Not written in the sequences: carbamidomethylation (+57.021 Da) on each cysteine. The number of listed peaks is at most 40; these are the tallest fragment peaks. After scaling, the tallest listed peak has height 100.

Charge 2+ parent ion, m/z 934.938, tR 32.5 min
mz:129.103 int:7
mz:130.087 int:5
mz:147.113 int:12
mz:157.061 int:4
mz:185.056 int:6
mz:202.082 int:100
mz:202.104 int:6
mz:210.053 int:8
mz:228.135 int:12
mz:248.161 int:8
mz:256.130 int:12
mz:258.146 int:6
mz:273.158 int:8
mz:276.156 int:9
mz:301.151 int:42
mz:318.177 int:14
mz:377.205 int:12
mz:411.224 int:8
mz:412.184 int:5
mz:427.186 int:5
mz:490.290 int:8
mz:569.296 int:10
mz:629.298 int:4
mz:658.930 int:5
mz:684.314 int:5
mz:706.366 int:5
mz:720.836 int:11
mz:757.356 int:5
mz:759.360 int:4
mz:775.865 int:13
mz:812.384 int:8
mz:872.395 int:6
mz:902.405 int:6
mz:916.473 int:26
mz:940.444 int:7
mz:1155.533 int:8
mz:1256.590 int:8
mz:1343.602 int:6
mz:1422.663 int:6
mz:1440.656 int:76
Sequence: SNVQPSTSQQQDSAYTK [0.99]
Modifications: none | Formula: C76H121N23O32 | Theoretical neutral mass: 1867.8548 Da | Share of listed intensity explained: 72% | Bond coverage: 13 of 16 | From protein: Guanyl-specific ribonuclease pgl-1 (pgl-1, Q9TZQ3) | Position in protein: 459-475 | Order taken from the database: S1-N2, S8-Q9, S13-A14
Fragment assignments: 147.113 = y1 | 248.161 = y2 | 411.224 = y3 | 569.296 = y5 | 684.314 = y6 | 812.384 = y7 | 940.444 = y8 | 1155.533 = y10 | 1256.590 = y11 | 1343.602 = y12 | 1440.656 = y13 | 720.836 = y13++ | 202.082 = b2 | 301.151 = b3 | 129.103 = y1-H2O | 130.087 = y1-NH3 | 1422.663 = y13-H2O | 775.865 = y14-H2O++ | 185.056 = b2-NH3 | 412.184 = b4-NH3 | 273.158 = a3 | 228.135 = internal-VQ

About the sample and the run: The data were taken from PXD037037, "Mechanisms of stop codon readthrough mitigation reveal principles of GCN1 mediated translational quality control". Organisms in this study: Caenorhabditis elegans and Homo sapiens. The protease here was trypsin. MS2 spectra: HCD, acquired on Q Exactive HF.